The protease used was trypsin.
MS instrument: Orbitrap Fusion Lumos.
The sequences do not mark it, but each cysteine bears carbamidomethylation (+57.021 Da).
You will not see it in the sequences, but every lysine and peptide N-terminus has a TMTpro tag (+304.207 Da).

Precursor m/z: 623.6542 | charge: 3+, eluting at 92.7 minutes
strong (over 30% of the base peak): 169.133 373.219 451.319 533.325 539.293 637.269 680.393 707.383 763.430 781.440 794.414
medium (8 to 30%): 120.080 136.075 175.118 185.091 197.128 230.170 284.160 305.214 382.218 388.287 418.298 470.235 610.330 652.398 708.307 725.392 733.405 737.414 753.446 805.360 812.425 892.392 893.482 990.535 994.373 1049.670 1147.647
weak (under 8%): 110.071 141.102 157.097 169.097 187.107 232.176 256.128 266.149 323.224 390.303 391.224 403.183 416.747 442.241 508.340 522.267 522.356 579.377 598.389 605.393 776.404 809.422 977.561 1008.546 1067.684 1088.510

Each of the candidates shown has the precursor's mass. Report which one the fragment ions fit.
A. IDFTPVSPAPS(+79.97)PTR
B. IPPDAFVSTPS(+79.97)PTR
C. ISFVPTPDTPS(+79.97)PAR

A

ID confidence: near certain
Peak annotations:
  120.080 imm F
  141.102 int. PA-28
  157.097 int. SP-28
  169.097 int. PA
  169.133 int. PV-28
  175.118 y1
  185.091 int. SP
  187.107 int. VS
  197.128 int. PV
  256.128 int. SPA
  266.149 int. PAP
  284.160 int. PVS
  305.214 intact tag
  373.219 y3
  390.303 a1
  403.183 y7(2+)
  418.298 b1
  442.241 y4-98
  533.325 b2
  539.293 y5-98
  610.330 y6-98
  637.269 y5
  652.398 a3
  680.393 b3
  707.383 y7-98
  708.307 y6
  753.446 a4
  763.430 b4-18
  781.440 b4
  794.414 y8-98
  805.360 y7
  892.392 y8
  893.482 y9-98
  977.561 b6
  990.535 y10-98
  1088.510 y10